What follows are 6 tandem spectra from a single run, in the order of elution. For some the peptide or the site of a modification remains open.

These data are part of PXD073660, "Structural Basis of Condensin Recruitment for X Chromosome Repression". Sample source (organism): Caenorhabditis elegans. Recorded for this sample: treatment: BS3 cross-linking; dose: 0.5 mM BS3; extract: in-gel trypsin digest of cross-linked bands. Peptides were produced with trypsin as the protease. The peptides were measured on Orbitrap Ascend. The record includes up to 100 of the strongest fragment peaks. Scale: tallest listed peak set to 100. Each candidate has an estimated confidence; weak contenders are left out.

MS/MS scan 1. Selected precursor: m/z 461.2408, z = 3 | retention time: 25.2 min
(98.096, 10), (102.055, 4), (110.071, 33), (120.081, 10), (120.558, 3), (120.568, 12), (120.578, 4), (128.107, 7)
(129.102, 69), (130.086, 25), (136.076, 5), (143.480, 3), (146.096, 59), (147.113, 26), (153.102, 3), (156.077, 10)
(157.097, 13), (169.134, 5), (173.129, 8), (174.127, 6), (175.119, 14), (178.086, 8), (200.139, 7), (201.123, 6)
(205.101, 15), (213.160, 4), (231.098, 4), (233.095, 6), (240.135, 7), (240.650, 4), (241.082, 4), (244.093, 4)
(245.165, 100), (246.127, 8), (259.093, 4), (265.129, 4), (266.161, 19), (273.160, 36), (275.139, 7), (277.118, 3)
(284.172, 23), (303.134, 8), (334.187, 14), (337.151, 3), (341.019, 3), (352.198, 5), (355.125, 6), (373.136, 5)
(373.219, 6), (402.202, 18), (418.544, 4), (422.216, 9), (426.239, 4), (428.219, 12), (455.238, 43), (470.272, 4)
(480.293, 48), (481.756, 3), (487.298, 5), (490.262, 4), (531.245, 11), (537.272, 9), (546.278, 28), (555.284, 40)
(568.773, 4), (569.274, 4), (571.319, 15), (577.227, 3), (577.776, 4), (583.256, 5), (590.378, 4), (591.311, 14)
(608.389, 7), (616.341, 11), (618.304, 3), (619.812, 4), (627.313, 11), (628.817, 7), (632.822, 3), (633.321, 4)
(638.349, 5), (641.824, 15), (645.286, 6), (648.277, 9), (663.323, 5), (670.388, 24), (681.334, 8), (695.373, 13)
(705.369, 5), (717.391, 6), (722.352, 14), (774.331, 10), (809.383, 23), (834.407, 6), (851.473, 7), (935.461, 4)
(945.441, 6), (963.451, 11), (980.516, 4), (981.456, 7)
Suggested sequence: [+26.0157]-VFEENEKPVHK (confidence 0.85) / anything else (confidence 0.15)
Bonds covered: 9 of 10
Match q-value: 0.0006
Protein: Zinc finger protein sdc-3 (sdc-3, P34706)
Neutral mass: 1380.701 Da
Order not fixed by the main ion series: P8-V9
Peak annotations: 245.165: a2, 129.102: y1-H2O, 480.293: y4, 455.238: precursor-H2O³⁺, 555.284: y9²⁺, 273.160: b2, 110.071: imm. H, 546.278: y9-H2O²⁺, 147.113: y1, 130.086: y1-NH3, 284.172: y2, 266.161: y2-H2O, 402.202: b3, 334.187: internal PVH, 531.245: b4, 120.081: imm. F, 98.096: a1, 774.331: b6, 628.817: y10²⁺, 608.389: y5, 851.473: y7, 645.286: b5, 355.125: internal EEN-H2O, 373.136: internal EEN, 240.650: y4²⁺, 244.093: internal EN, 102.055: imm. E, 259.093: internal EE, 980.516: y8, 241.082: internal EE-H2O, 231.098: internal EE-CO, 619.812: y10-H2O²⁺, 426.239: y7²⁺, 481.756: y8-H2O²⁺, 618.304: b10²⁺, 277.118: internal FE

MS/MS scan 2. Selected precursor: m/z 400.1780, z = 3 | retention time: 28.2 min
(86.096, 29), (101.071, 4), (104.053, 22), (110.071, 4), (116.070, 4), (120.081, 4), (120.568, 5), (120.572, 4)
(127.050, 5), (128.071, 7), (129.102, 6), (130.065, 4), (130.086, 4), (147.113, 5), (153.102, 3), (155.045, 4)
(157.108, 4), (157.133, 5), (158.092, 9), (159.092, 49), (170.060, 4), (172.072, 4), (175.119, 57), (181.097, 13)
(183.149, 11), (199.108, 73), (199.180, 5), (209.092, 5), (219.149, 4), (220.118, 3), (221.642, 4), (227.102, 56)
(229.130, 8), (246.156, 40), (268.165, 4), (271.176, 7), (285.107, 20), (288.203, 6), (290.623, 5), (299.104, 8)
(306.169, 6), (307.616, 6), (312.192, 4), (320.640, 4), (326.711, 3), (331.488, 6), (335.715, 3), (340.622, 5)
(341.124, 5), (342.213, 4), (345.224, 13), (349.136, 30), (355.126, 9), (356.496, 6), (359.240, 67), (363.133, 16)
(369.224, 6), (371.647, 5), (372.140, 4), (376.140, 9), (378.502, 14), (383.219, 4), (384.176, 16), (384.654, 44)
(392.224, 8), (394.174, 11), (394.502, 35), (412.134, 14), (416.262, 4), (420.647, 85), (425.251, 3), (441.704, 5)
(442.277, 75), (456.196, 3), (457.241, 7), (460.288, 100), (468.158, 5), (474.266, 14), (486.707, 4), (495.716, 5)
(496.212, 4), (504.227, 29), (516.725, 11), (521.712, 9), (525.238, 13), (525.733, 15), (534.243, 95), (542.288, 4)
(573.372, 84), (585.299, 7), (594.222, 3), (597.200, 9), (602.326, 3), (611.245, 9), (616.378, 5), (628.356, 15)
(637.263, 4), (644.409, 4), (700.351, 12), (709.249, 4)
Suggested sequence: MGQLEQDIAR and a calcium ion in place of two protons (+37.947 Da), position not fixed by the fragments (confidence 0.90)
Protein: Chromosome condensation protein dpy-27 (dpy-27, P48996)
Neutral mass: 1197.512 Da
Peak annotations: 534.243: y9²⁺, 359.240: y3, 175.119: y1, 246.156: y2, 394.502: precursor-NH3³⁺, 86.096: imm. L/I, 104.053: imm. M, 525.733: y9-NH3²⁺, 474.266: y4, 525.238: y9-H2O²⁺, 394.174: precursor-H2O³⁺, 158.092: y1-NH3, 597.200: b5, 229.130: y2-NH3, 585.299: y5-NH3, 457.241: y4-NH3, 356.496: y9³⁺, 441.704: y7²⁺, 342.213: y3-NH3, 101.071: imm. Q, 157.108: y1-H2O, 602.326: y5

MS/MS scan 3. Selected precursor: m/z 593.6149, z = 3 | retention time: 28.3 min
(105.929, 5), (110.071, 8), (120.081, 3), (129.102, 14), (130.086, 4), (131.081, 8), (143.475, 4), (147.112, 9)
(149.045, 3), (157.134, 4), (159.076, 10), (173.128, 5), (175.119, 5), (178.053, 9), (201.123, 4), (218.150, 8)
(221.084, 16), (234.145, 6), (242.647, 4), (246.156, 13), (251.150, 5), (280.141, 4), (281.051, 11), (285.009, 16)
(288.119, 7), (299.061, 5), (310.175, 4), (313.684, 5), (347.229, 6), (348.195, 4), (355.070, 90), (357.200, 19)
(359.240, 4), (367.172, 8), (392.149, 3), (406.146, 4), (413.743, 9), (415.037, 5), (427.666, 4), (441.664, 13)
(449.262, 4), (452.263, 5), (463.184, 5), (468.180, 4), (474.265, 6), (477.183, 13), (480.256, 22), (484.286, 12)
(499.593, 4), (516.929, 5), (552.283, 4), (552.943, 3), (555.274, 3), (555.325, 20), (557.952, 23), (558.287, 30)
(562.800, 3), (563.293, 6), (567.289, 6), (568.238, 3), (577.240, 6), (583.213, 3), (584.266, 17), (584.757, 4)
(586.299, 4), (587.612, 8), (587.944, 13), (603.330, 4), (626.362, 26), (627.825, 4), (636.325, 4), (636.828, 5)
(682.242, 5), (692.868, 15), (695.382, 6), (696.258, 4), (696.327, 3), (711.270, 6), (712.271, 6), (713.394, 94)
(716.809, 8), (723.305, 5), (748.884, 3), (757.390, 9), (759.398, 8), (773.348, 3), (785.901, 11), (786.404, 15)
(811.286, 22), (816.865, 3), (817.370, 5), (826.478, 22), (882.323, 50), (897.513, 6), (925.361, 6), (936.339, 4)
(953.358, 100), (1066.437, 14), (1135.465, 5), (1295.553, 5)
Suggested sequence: DDQH[+57.0215]EEAALSAAHLSK (confidence 0.30) / DDQHE[+57.0215]EAALSAAHLSK (confidence 0.10) / DD[+57.0215]QHEEAALSAAHLSK (confidence 0.10) / [+57.0215]-DDQHEEAALSAAHLSK (confidence 0.10) / anything else (confidence 0.40)
Neutral mass: 1777.823 Da
Peak annotations, assuming the first: 953.358: b8, 713.394: y7, 882.323: b7, 626.362: y6, 811.286: b6, 826.478: y8, 555.325: y5, 357.200: y7²⁺, 129.102: y1-H2O, 1066.437: b9, 587.944: precursor-NH3³⁺, 477.183: b8²⁺, 441.664: b7²⁺, 484.286: y4, 159.076: internal SA, 147.112: y1, 413.743: y8²⁺, 367.172: internal SAAH, 131.081: internal SA-CO, 587.612: precursor-H2O³⁺, 716.809: b13²⁺, 110.071: imm. H, 577.240: b10²⁺, 234.145: y2, 695.382: y7-H2O, 347.229: y3, 925.361: a8, 897.513: y9, 251.150: internal HL, 817.370: b15²⁺+i, 173.128: internal LS-CO, 682.242: b5, 1295.553: b12, 516.929: y14³⁺, 1135.465: b10-H2O, 313.684: y6²⁺, 201.123: internal LS, 130.086: y1-NH3, 348.195: y7-H2O²⁺, 936.339: b8-NH3, 406.146: b6²⁺, 449.262: y9²⁺, 280.141: internal AAH, 242.647: y4²⁺, 468.180: b8-H2O²⁺, 555.274: y15³⁺, 568.238: b10-H2O²⁺, 816.865: b15²⁺, 773.348: b14²⁺

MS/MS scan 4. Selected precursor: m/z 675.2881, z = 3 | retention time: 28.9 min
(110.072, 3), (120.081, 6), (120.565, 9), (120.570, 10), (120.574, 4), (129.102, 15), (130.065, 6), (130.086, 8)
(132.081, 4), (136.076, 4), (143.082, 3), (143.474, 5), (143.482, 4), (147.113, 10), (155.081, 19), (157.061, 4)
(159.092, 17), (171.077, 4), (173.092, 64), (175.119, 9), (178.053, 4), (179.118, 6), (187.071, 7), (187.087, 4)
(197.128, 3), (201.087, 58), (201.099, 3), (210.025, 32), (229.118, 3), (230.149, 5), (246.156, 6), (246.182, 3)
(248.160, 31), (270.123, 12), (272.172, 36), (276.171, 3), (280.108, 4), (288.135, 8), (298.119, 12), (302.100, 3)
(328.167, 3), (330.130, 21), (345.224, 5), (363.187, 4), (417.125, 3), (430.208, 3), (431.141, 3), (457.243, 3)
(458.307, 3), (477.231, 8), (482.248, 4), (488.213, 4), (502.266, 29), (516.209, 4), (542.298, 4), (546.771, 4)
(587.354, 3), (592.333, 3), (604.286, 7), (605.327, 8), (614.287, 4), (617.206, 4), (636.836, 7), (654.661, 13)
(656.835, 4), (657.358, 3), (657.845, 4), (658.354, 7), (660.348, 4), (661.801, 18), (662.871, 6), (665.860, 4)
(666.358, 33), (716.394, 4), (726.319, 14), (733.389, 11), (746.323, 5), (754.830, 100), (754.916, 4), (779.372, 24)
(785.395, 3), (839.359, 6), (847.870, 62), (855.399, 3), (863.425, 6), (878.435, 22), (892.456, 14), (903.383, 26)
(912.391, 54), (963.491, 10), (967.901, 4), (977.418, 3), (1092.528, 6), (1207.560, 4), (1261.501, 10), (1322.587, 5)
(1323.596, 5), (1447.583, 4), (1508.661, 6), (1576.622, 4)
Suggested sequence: unknown
Neutral mass: 2022.842 Da

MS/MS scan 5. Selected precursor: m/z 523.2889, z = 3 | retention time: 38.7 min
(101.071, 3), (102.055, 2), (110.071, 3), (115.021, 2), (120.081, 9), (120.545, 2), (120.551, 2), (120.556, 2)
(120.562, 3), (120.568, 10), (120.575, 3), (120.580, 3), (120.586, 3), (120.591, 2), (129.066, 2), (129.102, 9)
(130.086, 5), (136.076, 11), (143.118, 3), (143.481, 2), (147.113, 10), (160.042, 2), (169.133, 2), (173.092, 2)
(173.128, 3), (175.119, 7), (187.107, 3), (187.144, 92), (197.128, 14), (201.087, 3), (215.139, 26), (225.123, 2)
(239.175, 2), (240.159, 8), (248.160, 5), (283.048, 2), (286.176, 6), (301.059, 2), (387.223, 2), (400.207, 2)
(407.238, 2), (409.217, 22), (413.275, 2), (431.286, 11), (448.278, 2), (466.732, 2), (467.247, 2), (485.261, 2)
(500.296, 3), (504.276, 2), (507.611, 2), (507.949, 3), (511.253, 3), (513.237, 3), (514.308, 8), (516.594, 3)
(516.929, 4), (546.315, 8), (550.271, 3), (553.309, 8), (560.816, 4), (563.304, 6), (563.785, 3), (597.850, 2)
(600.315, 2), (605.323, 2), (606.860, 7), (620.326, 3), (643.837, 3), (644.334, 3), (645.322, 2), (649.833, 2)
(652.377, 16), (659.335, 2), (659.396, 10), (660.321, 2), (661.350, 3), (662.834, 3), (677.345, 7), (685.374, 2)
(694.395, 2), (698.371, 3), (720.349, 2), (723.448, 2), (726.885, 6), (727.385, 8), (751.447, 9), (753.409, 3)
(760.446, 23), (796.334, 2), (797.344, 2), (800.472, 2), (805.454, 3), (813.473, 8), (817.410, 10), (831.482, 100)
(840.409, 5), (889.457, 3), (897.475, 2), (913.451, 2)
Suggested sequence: IRPADVVPET[-18.0106]IM[+15.9949]TK (confidence 0.45) / IRPADVVPE[-18.0106]TIM[+15.9949]TK (confidence 0.25) / anything else (confidence 0.30)
Neutral mass: 1566.845 Da
Peak annotations, assuming the first: 652.377: b6, 817.410: y7, 147.113: y1, 129.102: y1-H2O, 751.447: b7, 553.309: b5, 175.119: b3-H2O²⁺, 130.086: y1-NH3, 248.160: y2, 753.409: y7-CH4SO, 723.448: a7, 400.207: y7-H2O²⁺, 102.055: imm. E, 649.833: y12²⁺

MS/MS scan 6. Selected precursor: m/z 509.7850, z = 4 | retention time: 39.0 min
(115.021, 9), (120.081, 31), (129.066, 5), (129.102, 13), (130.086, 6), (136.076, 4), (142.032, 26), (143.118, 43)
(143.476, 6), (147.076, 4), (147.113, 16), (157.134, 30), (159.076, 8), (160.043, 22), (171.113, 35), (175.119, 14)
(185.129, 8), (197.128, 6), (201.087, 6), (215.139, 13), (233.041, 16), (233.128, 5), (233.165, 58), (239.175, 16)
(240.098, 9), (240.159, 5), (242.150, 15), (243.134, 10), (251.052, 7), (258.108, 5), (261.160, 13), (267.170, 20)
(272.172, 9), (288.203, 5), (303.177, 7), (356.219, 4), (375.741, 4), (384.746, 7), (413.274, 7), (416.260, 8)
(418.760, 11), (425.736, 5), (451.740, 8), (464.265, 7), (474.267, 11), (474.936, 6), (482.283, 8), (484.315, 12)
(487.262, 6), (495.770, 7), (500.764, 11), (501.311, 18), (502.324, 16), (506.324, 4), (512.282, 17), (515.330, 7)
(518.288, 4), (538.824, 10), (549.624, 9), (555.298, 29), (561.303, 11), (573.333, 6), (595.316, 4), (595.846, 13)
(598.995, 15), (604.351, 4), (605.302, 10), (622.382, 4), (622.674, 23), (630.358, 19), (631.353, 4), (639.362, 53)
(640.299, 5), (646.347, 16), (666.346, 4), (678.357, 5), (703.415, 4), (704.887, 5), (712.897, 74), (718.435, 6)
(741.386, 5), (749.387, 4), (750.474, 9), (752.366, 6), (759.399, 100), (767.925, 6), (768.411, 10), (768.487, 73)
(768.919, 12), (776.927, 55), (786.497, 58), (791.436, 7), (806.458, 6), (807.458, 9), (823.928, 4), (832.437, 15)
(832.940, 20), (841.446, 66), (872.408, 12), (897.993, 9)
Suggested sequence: VAALEQFSNLRPNKH[+57.0215]VR (confidence 0.35) / VAALEQFSNLRPNK[+57.0215]HVR (confidence 0.35) / anything else (confidence 0.30)
Neutral mass: 2035.111 Da
Peak annotations, assuming the first: 759.399: b7, 712.897: y11²⁺, 841.446: y13²⁺, 776.927: y12²⁺, 639.362: y10²⁺, 143.118: a2, 171.113: b2, 120.081: imm. F, 157.134: internal AL-CO, 622.674: y15³⁺, 832.940: y13-NH3²⁺, 630.358: y10-H2O²⁺, 646.347: y16³⁺, 598.995: y14³⁺, 242.150: b3, 832.437: y13-H2O²⁺, 175.119: y1, 595.846: y9²⁺, 215.139: internal LE-CO, 768.919: y12-NH3²⁺+i, 561.303: y13³⁺, 768.411: y12-NH3²⁺, 243.134: internal LE, 538.824: y8²⁺, 807.458: y6, 897.993: y14²⁺, 240.098: internal EQ-H2O, 185.129: internal AL, 482.283: y7²⁺, 767.925: y12-H2O²⁺, 258.108: internal EQ, 741.386: b7-H2O, 518.288: y12³⁺